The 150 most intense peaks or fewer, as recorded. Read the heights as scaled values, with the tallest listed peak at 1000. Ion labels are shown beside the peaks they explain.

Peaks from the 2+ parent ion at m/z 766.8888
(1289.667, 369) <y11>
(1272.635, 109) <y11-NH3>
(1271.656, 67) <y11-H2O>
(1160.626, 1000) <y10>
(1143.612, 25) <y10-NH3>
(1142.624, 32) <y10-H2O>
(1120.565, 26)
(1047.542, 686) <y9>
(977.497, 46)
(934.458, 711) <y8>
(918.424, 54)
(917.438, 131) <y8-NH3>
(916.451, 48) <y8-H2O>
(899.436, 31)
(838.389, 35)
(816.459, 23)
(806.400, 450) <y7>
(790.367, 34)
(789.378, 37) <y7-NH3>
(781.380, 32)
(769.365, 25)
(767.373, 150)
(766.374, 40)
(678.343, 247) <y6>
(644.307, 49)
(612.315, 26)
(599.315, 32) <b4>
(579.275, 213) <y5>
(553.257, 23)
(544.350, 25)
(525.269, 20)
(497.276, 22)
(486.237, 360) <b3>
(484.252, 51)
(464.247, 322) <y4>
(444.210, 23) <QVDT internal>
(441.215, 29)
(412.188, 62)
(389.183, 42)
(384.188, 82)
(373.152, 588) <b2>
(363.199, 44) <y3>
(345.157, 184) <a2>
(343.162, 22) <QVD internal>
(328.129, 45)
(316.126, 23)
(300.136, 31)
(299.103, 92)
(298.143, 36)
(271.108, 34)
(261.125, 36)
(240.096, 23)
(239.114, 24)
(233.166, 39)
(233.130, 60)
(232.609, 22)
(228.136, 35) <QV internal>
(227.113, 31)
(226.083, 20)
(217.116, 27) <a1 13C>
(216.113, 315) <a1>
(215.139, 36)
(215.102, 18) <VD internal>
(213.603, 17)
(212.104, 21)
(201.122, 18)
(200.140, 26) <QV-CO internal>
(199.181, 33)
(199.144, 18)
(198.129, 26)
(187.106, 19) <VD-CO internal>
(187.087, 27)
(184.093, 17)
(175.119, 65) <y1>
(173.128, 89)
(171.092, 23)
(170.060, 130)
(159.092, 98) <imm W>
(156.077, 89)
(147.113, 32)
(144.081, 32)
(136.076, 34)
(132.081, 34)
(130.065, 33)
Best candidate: (+57.02)-WELLQQVDTSTR (very likely, 90%)
Chemical formula: C66H105N19O23 | Mass error: -0.0 ppm | Intensity explained: 75% | Bonds covered: 10 of 11 | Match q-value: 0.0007

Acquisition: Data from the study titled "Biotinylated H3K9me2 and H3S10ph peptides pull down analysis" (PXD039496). Material from Mus musculus was analysed. Sample conditions: strain: EGFP-SSC cell line; material: spermatogonial stem cell lysate; treatment: H3K9me2 peptide bait; time: 48 h differentiation co-culture; extract: biotin-streptavidin peptide pull-down, on-bead digest. Enzyme used for proteolysis: trypsin. Mass spectrometer used: Orbitrap Fusion Lumos. These are deconvoluted peaks, so an ion of higher charge, the precursor included, can appear at its 1+ m/z.